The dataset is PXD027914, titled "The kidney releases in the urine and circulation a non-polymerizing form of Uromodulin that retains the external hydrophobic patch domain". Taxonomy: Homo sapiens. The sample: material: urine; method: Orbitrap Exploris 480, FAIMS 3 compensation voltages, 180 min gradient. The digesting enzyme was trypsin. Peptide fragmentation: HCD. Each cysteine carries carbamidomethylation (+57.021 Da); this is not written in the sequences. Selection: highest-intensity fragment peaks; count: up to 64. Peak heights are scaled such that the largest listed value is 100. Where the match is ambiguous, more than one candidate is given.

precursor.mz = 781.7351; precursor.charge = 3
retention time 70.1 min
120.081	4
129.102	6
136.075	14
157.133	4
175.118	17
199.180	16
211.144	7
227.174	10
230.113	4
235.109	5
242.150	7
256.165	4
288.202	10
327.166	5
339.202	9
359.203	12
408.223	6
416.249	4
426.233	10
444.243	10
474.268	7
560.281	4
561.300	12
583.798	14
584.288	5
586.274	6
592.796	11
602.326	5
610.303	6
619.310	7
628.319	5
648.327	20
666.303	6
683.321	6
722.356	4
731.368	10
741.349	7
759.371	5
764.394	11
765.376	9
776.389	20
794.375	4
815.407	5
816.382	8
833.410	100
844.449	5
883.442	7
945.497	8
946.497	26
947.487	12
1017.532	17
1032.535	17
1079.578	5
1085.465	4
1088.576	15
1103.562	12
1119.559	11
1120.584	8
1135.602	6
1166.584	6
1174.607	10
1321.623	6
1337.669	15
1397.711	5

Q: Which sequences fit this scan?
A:
#1 VGVSTPLQGGSNSAAAIGQSSGELR (confidence 0.99)

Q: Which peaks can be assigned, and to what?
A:
m/z 175.118: y(1)
m/z 288.202: y(2)
m/z 474.268: y(4)
m/z 561.300: y(5)
m/z 648.327: y(6)
m/z 776.389: y(7)
m/z 833.410: y(8)
m/z 946.497: y(9)
m/z 1017.532: y(10)
m/z 1088.576: y(11)
m/z 256.165: b(3)
m/z 444.243: b(5)
m/z 1397.711: b(16)
m/z 759.371: y(7)-NH3
m/z 815.407: y(8)-H2O
m/z 816.382: y(8)-NH3
m/z 426.233: b(5)-H2O
m/z 1166.584: b(13)-H2O
m/z 129.102: a(2)
m/z 416.249: a(5)
m/z 211.144: PL internal
m/z 230.113: SAA internal
m/z 242.150: LQ internal
m/z 339.202: PLQ internal